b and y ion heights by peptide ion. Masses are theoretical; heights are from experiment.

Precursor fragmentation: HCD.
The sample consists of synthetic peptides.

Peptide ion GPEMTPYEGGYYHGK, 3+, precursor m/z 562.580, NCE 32
[147.11]=15 <y1>
[155.08]=50 <b2>
[204.13]=22 <y2>
[284.12]=51 <b3>
[334.16]=6 <y5^2>
[341.19]=34 <y3>
[362.67]=7 <y6^2>
[391.19]=22 <y7^2>
[415.16]=9 <b4>
[455.71]=5 <y8^2>
[504.26]=22 <y4>
[516.21]=23 <b5>
[537.24]=9 <y9^2>
[585.76]=100 <y10^2>
[613.27]=14 <b6>
[636.29]=38 <y11^2>
[667.32]=10 <y5>
[701.81]=3 <y12^2>
[724.34]=20 <y6>
[766.33]=2 <y13^2>
[776.33]=9 <b7>
[781.36]=99 <y7>
[910.41]=58 <y8>
[1073.47]=25 <y9>
[1170.52]=31 <y10>
[1271.57]=3 <y11>

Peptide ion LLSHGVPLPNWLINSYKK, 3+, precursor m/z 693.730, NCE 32
[147.11]=16 <y1>
[227.18]=9 <b2>
[275.21]=13 <y2>
[304.18]=2 <b6^2>
[352.71]=24 <b7^2>
[376.72]=3 <y6^2>
[409.25]=3 <b8^2>
[433.26]=7 <y7^2>
[438.27]=6 <y3>
[451.27]=9 <b4>
[457.78]=6 <b9^2>
[508.29]=16 <b5>
[514.80]=8 <b10^2>
[525.30]=12 <y4>
[526.30]=12 <y8^2>
[583.32]=2 <y9^2>
[607.36]=99 <b6>
[607.84]=13 <b11^2>
[631.85]=51 <y10^2>
[639.35]=47 <y5>
[688.39]=17 <y11^2>
[704.41]=16 <b7>
[736.92]=8 <y12^2>
[752.43]=96 <y6>
[817.49]=100 <b8>
[865.51]=60 <y7>
[883.49]=8 <y15^2>
[1028.59]=48 <b10>
[1051.59]=39 <y8>
[1165.64]=19 <y9>
[1214.67]=7 <b11>
[1262.69]=22 <y10>

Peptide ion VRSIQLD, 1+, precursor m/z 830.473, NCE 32
[134.04]=6 <y1>
[256.18]=29 <b2>
[343.21]=17 <b3>
[375.19]=11 <y3>
[456.29]=20 <b4>
[584.35]=51 <b5>
[697.44]=100 <b6>

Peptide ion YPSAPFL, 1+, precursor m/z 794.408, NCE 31
[261.12]=24 <b2>
[279.17]=24 <y2>
[348.16]=22 <b3>
[376.22]=100 <y3>
[419.19]=28 <b4>
[447.26]=12 <y4>
[631.34]=16 <y6>

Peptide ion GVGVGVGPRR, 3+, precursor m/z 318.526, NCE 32
[157.10]=30 <b2>
[175.12]=25 <y1>
[214.12]=19 <b3>
[214.64]=2 <y3^2>
[243.15]=6 <y4^2>
[292.68]=4 <y5^2>
[313.19]=2 <b4>
[321.20]=25 <y6^2>
[370.73]=11 <y7^2>
[390.23]=3 <b9^2>
[399.24]=100 <y8^2>
[428.27]=4 <y3>
[469.28]=8 <b6>
[485.29]=22 <y4>
[584.36]=3 <y5>
[623.35]=5 <b8>
[641.38]=25 <y6>